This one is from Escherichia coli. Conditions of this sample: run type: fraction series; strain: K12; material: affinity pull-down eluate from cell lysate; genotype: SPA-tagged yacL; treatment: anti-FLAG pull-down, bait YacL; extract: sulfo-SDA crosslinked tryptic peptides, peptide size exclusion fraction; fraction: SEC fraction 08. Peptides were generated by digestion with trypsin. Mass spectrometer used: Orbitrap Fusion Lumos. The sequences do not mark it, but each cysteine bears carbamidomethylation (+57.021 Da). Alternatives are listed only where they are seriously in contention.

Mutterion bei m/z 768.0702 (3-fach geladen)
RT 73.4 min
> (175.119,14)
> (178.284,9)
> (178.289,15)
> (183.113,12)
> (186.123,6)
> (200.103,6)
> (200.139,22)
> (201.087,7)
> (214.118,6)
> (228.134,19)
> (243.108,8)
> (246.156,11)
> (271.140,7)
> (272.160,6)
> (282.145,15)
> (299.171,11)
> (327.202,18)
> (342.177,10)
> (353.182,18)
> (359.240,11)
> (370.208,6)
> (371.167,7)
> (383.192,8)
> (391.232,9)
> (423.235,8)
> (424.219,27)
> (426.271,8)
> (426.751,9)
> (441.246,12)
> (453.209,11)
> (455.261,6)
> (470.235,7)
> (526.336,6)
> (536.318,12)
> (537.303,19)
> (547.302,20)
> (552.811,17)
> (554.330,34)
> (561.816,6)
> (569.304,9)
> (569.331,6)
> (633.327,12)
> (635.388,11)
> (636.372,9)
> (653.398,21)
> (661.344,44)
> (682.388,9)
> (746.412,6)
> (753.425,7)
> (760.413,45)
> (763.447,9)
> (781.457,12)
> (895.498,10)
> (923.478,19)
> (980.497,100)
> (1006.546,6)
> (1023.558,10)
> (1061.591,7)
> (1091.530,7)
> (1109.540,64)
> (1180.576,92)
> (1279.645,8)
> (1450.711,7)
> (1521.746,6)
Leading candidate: QVAAALVQAGNVAEGYVNGMLAR
Conf.: 0.99
Alternatives: none
Modified residues: none; Chemical formula: C99H164N30O31S; Calculated monoisotopic mass: 2301.1899 Da; Share of listed intensity explained: 81%; Protein match: Multiphosphoryl transfer protein (fruB, P69812); Protein positions: 24-46; Protein's organism: Escherichia coli; Observed mass: 2301.189 Da
Peak identities:
175.119 → y1
186.123 → int(NV-CO)
200.103 → int(QA)
200.139 → a2
201.087 → int(AE)
214.118 → int(NV)
228.134 → b2
243.108 → int(AGN)
246.156 → y2
271.140 → int(GNV)
282.145 → b3-NH3
299.171 → b3
327.202 → int(AAAL)
342.177 → int(AGNV)
353.182 → b4-NH3
359.240 → y3
370.208 → b4
371.167 → int(QAGN)
423.235 → b5-H2O
424.219 → b5-NH3
441.246 → b5
526.336 → a6
536.318 → b6-H2O
537.303 → b6-NH3
547.302 → y5
554.330 → b6
635.388 → b7-H2O
636.372 → b7-NH3
653.398 → b7
661.344 → y6
760.413 → y7
763.447 → b8-H2O
781.457 → b8
923.478 → y8
980.497 → y9
1023.558 → b11
1091.530 → y10-H2O
1109.540 → y10
1180.576 → y11
1279.645 → y12
1450.711 → y14
1521.746 → y15